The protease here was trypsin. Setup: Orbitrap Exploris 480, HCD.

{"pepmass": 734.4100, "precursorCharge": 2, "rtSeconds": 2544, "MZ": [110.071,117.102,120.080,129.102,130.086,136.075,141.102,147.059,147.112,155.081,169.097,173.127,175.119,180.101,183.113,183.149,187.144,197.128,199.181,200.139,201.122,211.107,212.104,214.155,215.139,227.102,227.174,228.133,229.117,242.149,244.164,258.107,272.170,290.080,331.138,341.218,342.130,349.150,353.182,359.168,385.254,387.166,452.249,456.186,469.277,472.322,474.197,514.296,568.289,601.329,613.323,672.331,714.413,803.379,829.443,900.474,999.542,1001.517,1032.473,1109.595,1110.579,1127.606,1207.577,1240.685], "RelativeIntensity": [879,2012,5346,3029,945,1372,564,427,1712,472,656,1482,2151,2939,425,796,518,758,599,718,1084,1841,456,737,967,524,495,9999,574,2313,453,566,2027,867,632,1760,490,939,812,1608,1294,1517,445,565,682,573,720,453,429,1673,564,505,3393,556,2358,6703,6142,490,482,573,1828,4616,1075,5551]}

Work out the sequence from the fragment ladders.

The precursor's neutral mass is 1466.805 Da, given m/z 734.4100 and charge 2+.

The y ions, taken from the C-terminus, build up from water plus a proton (19.018):
y1 175.119: +156.101 = R
y2 272.170: +97.051 = P
y3 385.254: +113.084 = L/I
y4 514.296: +129.042 = E
y5 601.329: +87.033 = S
y6 714.413: +113.084 = L/I
y7 829.443: +115.030 = D
y8 900.474: +71.031 = A
y9 999.542: +99.068 = V
y10 1127.606: +128.064 = Q
y11 1240.685: +113.079 = L/I
Last y -> MH+ (whole peptide): 227.13 = tentatively A + R, or L/I + N, or Q + V, order unknown

b-ion series, N-terminus onward, starting at 1.007 (a proton):
b2 228.133: +227.126 = tentatively A + R, or L/I + N, or Q + V, order unknown
b3 341.218: +113.085 = L/I
b4 469.277: +128.059 = Q

These singly charged ions give only part of the sequence: {227.126}LQVADLSELPR. L is written for L/I.

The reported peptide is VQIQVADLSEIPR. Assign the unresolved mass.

227.126 = VQ (calculated 227.127)
Total: 1466.809 Da calculated, 1466.805 Da from the precursor.

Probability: 0.99
Fragment annotation: 175.12 [y1] | 272.17 [y2] | 385.25 [y3] | 514.30 [y4] | 601.33 [y5] | 714.41 [y6] | 829.44 [y7] | 900.47 [y8] | 999.54 [y9] | 1127.61 [y10] | 1240.69 [y11] | 228.13 [b2] | 341.22 [b3] | 469.28 [b4] | 1109.60 [y10-H2O] | 1110.58 [y10-NH3] | 211.11 [b2-NH3] | 452.25 [b4-NH3] | 200.14 [a2] | 173.13 [internal LS-CO] | 183.11 [internal LS-H2O] | 201.12 [internal LS] | 214.16 [internal QI-CO] | 229.12 [internal DL] | 242.15 [internal QI]